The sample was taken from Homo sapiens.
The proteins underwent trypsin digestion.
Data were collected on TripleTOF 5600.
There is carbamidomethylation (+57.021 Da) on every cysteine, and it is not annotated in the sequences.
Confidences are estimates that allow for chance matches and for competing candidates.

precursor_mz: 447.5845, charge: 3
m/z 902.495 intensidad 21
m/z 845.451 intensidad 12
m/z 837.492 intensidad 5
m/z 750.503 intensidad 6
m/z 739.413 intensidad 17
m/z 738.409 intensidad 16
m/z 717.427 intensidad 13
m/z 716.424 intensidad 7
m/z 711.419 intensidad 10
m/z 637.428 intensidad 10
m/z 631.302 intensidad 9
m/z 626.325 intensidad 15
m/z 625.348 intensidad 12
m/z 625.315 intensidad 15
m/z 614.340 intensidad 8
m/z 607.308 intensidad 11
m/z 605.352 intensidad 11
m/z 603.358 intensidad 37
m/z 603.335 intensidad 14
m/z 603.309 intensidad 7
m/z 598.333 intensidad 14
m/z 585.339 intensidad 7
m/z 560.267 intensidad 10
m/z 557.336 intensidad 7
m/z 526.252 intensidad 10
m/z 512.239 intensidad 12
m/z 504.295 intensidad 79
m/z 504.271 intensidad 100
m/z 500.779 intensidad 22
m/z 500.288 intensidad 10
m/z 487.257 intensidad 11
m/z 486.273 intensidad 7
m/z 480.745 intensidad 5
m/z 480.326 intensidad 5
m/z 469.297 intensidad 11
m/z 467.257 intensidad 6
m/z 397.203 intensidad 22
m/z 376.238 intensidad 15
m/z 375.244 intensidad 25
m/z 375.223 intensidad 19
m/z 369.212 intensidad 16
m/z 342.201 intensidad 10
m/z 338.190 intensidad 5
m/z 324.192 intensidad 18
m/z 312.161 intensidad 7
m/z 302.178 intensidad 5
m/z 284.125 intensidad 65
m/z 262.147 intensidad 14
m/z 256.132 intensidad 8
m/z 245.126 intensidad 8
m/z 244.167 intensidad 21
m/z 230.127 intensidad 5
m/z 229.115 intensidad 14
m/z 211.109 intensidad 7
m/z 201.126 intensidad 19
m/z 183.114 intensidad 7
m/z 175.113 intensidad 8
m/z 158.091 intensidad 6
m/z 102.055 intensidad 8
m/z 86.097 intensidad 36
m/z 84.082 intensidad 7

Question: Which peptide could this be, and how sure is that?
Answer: EVLPGEIVEISR (prob. 99%)

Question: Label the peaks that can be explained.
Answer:
  86.10 immonium L/I
  102.06 a1
  158.09 y1-NH3
  201.13 a2
  211.11 b2-H2O
  229.12 b2
  245.13 y2-NH3
  262.15 y2
  302.18 y5++
  324.19 b3-H2O
  342.20 b3
  397.20 int LPGE
  486.27 y4-H2O
  487.26 y4-NH3
  504.27 y4
  585.34 y5-H2O
  603.34 y5
  607.31 b6-H2O
  625.32 b6
  716.42 y6
  738.41 b7
  845.45 y7
  902.50 y8

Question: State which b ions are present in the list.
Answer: b2, b3, b6 and b7.

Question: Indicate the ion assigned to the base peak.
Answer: Ion: y4. m/z: 504.271. Corresponds to the last 4 residues (EISR), charge 1+.